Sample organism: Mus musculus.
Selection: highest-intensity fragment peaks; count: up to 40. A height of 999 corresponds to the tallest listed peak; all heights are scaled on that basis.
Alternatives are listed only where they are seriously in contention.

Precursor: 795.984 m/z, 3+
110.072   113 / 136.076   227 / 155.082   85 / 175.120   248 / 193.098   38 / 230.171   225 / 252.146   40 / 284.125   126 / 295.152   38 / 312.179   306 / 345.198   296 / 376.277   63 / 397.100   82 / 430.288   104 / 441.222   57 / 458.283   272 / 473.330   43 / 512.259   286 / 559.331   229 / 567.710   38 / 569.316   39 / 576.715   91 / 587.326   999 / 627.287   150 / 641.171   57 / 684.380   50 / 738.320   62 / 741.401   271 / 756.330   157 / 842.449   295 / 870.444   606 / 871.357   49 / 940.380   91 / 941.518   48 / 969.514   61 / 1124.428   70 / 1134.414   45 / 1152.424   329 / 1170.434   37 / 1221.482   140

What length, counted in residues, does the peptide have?
18 amino acid residues.

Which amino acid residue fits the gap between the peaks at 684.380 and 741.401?
The residue mass of glycine (G) is 57.021, which matches the gap of 57.021.

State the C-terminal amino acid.
R = arginine.

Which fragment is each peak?
175.12 [y1 +R]; 312.18 [y2 +H]; 441.22 [y3 +E]; 512.26 [y4 +A]; 627.29 [y5 +D]; 756.33 [y6 +E]; 871.36 [y7 +D]; 345.20 [b1 +(tmt)-D]; 458.28 [b2 +L]; 587.33 [b3 +E]; 684.38 [b4 +P]; 741.40 [b5 +G]; 870.44 [b6 +E]; 969.51 [b7 +V]; 295.15 [y2-NH3]; 738.32 [y6-H2O]; 940.38 [y8-H3PO4]; 569.32 [b3-H2O]; 430.29 [a2]; 559.33 [a3]; 842.45 [a6]; 941.52 [a7]; 155.08 [internal-PG]; 284.13 [internal-EPG]; 110.07 [H immonium]; 230.17 [tag ion]

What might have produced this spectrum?
1) (tmt)-DLEPGEVPS(ph)DS(ph)DEDAEHR 99%

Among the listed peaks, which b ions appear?
b1, b2, b3, b4, b5, b6 and b7.